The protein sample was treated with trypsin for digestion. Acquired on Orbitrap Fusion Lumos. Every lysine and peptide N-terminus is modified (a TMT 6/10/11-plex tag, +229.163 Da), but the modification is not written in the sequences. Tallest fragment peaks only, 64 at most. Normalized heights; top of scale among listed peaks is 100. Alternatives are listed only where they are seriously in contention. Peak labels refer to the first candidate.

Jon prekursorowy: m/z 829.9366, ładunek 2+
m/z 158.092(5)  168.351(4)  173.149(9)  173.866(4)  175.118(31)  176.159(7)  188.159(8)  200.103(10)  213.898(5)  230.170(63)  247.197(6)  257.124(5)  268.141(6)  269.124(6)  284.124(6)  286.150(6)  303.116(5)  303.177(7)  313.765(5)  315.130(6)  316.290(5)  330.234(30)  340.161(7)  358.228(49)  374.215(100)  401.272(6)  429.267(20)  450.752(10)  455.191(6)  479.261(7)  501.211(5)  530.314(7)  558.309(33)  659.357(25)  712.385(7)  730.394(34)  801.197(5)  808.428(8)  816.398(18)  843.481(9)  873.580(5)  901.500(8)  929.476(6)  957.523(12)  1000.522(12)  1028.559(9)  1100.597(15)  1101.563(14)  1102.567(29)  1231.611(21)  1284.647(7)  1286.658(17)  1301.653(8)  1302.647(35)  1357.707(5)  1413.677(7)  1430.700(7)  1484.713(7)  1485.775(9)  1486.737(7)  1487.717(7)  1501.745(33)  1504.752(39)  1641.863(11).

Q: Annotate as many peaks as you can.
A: y1-NH3 158.092; y1 175.118; int AQ 200.103; whole tag 230.170; int GGAA 257.124; y2-NH3 286.150; y2 303.177; int DAQ 315.130; a1 330.234; b1 358.228; y3 374.215; a2 401.272; b2 429.267; a3 530.314; b3 558.309; b4 659.357; b5-H2O 712.385; b5 730.394; y9 816.398; b6 843.481; y10 929.476; b8 957.523; y11 1000.522; b9 1028.559; y12 1101.563; y14 1301.653

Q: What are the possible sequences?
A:
* QAETALGGAAADAQR, 0.99

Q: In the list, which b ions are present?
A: b1, b2, b3, b4, b5, b6, b8 and b9.

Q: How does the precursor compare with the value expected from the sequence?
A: The m/z should be 829.9366 in theory, so the error is 0.0 ppm.